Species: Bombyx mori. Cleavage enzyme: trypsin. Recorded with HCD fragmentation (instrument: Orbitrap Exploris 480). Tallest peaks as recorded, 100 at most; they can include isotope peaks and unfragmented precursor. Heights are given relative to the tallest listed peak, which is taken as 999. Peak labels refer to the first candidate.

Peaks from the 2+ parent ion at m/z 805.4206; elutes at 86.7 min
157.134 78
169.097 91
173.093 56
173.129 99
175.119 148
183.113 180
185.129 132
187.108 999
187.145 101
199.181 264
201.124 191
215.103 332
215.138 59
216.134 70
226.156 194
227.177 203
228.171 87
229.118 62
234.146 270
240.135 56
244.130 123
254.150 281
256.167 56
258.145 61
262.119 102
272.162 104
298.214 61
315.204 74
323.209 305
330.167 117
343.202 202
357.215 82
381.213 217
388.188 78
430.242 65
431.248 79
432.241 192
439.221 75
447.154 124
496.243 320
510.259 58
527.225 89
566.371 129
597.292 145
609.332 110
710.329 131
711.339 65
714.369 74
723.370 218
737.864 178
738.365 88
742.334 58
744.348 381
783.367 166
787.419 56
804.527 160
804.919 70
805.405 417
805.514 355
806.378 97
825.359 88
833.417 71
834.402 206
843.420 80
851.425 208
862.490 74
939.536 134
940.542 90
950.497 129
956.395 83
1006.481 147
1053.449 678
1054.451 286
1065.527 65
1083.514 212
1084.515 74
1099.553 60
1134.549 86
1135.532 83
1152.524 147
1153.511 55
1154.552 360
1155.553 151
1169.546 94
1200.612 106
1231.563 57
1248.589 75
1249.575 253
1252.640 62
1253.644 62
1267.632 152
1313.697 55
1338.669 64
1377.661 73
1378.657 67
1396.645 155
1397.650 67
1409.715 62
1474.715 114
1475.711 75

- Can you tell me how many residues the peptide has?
  15 amino acid residues.

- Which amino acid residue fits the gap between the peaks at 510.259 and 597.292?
  The spacing of 87.033 matches serine (S), whose residue mass is 87.032.

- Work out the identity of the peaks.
    439.221 y3
  510.259 y4
  597.292 y5
  783.367 y6
  1083.514 y9
  1154.552 y10
  1267.632 y11
  1338.669 y12
  1409.715 y13
  201.124 b2
  272.162 b3
  343.202 b4
  258.145 y2-H2O
  183.113 b2-H2O
  254.150 b3-H2O
  173.129 a2
  315.204 a4
  1084.515 y9+i
  1155.553 y10+i

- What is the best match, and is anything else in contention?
  #1 VTAAIASNVWSAYEK: strong, 90%
Apparently also in the isolation window: TIDLYYVPGSAPC(cam)R, 2+, precursor 806.40. Ions: y1 175.119, b2 215.138, b3 330.167, y7 744.348, y8 843.420, y9 1006.481, y10 1169.546, y12 1397.650